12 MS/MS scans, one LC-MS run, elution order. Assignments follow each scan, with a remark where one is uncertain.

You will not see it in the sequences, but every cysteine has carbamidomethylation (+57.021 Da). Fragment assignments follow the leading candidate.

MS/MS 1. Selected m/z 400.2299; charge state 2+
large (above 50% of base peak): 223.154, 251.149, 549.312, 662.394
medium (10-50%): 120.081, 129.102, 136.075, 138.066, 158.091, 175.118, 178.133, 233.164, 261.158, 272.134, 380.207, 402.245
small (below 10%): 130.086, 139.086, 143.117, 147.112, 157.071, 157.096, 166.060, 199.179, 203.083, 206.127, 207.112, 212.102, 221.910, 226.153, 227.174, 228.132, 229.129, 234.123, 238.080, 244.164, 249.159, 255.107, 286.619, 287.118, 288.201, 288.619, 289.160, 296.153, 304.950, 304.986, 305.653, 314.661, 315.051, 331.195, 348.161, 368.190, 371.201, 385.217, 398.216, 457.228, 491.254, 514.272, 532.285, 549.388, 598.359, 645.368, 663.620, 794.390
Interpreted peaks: none made
Potential peptides: unidentified

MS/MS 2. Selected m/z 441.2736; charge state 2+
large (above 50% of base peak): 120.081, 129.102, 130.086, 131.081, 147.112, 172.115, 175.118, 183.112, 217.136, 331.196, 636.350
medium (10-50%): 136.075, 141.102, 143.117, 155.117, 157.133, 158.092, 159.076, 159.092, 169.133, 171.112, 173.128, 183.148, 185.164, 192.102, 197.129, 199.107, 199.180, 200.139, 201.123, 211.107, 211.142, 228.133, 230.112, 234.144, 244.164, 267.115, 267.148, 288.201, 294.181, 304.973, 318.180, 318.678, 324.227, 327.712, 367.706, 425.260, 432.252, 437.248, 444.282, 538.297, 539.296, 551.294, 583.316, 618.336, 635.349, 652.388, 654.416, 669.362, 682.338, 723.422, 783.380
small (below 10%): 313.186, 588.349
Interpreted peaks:
  129.102 y1-H2O
  130.086 y1-NH3
  147.112 y1
  200.139 a2
  211.107 b2-NH3
  228.133 b2
  234.144 y2
  313.186 y3-H2O
  324.227 internal PIL
  327.712 y6^2+
  331.196 y3
  444.282 y4
  654.416 y6
Potential peptides: {"LNPILPSK": "85%"}
Theoretical neutral mass: 880.5382 Da; Share of listed intensity explained: 26%; Taxon: Mus musculus

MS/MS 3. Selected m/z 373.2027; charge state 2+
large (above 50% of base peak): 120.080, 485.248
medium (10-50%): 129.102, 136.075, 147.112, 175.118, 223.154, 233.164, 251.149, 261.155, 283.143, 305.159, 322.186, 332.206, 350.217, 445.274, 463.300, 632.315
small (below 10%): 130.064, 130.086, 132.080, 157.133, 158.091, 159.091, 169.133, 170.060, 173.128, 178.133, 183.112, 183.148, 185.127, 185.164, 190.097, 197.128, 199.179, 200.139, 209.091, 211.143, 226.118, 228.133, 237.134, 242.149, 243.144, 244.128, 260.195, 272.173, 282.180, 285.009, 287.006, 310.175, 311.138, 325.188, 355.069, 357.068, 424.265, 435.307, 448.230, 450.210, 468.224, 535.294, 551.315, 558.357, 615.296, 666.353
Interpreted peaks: none made
Potential peptides: unassigned

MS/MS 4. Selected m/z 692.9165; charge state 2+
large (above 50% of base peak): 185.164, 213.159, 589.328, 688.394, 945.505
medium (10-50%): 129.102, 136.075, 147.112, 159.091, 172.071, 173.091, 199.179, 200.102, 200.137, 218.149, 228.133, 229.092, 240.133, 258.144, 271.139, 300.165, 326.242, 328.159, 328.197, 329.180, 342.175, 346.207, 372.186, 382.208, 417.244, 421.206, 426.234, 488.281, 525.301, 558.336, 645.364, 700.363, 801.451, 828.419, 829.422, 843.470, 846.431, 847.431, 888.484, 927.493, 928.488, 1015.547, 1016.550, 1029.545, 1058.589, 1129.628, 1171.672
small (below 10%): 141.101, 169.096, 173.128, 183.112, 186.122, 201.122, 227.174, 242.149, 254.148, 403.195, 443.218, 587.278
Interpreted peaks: none made
Potential peptides: not identified
Several fragments fit a peptide of similar m/z: EKYPSLQVIGGNVVTAAQAK (3+), giving y1 147.112, y2 218.149, b2 258.144, y3 346.207, y4 417.244, b3 421.206, y5 488.281, y6 589.328, y7 688.394, b7 846.431, b8 945.505, y11 1015.547, b9 1058.589

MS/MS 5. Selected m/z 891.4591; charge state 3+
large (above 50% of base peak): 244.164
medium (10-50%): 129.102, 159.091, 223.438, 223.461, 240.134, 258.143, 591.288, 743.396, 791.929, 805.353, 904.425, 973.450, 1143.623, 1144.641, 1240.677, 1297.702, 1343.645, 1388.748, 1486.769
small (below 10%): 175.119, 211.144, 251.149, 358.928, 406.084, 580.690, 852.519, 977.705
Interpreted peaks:
  175.119 y1
  240.134 internal AVS-H2O
  258.143 internal AVS
  743.396 y14^2+
  791.929 y15^2+
  805.353 b7
  904.425 b8
  973.450 b9-H2O
  1388.748 y13
Potential peptides: {"(pyro)-QQHQTQAVSVPPPGLESFSSLAKPR": "90%"}
Theoretical neutral mass: 2671.3718 Da; Share of listed intensity explained: 30%; Taxon: Mus musculus

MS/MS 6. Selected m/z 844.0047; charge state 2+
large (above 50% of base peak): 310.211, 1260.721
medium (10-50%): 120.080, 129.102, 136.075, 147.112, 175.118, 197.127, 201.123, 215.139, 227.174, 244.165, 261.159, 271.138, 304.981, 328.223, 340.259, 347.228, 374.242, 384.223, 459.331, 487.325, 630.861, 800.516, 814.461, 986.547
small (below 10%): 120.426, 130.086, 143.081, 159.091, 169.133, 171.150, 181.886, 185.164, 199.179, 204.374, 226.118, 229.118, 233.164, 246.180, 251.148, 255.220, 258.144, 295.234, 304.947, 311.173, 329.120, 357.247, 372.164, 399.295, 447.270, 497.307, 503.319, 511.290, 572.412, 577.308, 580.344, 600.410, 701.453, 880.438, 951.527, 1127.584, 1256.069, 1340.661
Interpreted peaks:
  129.102 y1-H2O
  130.086 y1-NH3
  147.112 y1
  197.127 b2-H2O
  215.139 b2
  246.180 y2
  258.144 internal GLS
  310.211 b3-H2O
  328.223 b3
  447.270 internal PVLH
  503.319 y5
  630.861 y12^2+
  814.461 y8
  951.527 y9
  1260.721 y12
Potential peptides: {"ITLVPVLHPVDGLSVK": "99%"}
Theoretical neutral mass: 1686.0080 Da; Share of listed intensity explained: 40%; Taxon: Mus musculus

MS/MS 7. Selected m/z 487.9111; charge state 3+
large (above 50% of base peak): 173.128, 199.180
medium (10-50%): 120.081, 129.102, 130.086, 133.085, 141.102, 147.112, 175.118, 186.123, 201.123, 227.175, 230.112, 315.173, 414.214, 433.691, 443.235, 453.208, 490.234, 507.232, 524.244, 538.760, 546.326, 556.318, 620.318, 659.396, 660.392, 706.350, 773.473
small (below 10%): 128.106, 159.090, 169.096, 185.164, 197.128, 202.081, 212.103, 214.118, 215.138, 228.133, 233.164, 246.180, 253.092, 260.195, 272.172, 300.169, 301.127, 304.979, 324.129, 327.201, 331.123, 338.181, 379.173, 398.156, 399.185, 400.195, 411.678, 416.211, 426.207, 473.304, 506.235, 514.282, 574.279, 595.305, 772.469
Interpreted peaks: none made
Potential peptides: unknown

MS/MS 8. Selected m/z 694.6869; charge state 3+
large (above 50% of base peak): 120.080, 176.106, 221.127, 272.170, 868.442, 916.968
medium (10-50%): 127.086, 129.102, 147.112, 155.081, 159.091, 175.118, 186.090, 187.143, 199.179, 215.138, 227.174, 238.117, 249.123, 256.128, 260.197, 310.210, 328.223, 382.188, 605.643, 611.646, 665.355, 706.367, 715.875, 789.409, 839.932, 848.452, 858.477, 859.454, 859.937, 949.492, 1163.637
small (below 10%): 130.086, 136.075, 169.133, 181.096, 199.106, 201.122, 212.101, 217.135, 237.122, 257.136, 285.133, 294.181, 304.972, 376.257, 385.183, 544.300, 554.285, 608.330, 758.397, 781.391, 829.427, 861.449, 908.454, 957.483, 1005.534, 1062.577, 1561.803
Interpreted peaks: none made
Potential peptides: no peptide assigned

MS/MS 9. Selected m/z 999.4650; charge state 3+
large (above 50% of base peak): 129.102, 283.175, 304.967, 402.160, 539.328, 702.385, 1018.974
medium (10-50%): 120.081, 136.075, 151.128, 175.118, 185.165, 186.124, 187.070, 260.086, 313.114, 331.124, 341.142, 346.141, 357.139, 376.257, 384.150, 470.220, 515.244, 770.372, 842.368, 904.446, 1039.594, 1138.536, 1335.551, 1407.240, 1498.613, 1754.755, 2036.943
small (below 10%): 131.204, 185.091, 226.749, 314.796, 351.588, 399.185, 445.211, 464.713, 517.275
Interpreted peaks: none made
Potential peptides: none found

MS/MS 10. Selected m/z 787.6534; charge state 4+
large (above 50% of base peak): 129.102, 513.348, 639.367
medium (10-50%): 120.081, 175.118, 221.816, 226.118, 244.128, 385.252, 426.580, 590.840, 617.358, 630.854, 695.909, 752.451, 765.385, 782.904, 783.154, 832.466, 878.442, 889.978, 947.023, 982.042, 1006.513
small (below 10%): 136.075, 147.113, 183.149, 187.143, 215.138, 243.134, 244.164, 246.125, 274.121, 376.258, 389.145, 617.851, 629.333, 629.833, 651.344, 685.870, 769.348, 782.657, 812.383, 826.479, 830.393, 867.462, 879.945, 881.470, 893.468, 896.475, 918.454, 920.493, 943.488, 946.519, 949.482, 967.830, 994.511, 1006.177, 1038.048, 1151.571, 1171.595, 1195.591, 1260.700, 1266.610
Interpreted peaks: none made
Potential peptides: no confident match

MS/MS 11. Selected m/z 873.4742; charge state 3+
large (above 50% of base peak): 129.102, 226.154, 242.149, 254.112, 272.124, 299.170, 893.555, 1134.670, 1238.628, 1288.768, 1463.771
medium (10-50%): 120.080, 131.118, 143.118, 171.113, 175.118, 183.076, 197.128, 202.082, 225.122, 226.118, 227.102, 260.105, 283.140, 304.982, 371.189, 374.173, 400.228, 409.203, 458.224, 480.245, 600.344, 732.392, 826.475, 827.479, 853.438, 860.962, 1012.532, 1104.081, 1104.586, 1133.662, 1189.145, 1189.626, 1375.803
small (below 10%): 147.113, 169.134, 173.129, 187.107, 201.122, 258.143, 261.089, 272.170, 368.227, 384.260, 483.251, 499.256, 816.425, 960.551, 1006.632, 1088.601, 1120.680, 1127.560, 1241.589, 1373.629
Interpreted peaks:
  175.118 y1
  225.122 b2-NH3
  242.149 b2
  258.143 internal LGS
  299.170 b3
  374.173 internal IME
  600.344 y6
  732.392 y14^2+
  816.425 y8
  860.962 y17^2+
  1012.532 y10
  1104.081 y21^2+
  1104.586 y21^2+ isotope
  1189.145 y23^2+
  1238.628 y12
  1463.771 y14
Potential peptides: {"LQGIMELLGSIPKPEPVTDVSAPAR": "90%"}
Theoretical neutral mass: 2617.4149 Da; Share of listed intensity explained: 32%; Taxon: Mus musculus

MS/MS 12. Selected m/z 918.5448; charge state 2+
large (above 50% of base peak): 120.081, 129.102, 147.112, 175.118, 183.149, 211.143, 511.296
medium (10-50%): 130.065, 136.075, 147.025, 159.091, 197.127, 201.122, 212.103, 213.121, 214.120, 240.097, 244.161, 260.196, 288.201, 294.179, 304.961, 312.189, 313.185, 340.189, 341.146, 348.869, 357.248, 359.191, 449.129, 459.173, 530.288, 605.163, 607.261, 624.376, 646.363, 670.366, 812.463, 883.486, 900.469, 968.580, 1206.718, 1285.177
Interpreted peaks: none made
Potential peptides: unassigned

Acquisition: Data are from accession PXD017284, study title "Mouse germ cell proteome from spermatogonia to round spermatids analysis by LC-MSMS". The sample material stems from Mus musculus. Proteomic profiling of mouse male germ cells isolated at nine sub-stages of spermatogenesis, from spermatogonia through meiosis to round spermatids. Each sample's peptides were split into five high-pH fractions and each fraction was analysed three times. Sample conditions: material: male germ cells; fraction: fraction 5. Peptides were generated by digestion with trypsin. Instrument: Q Exactive HF; fragmentation: HCD.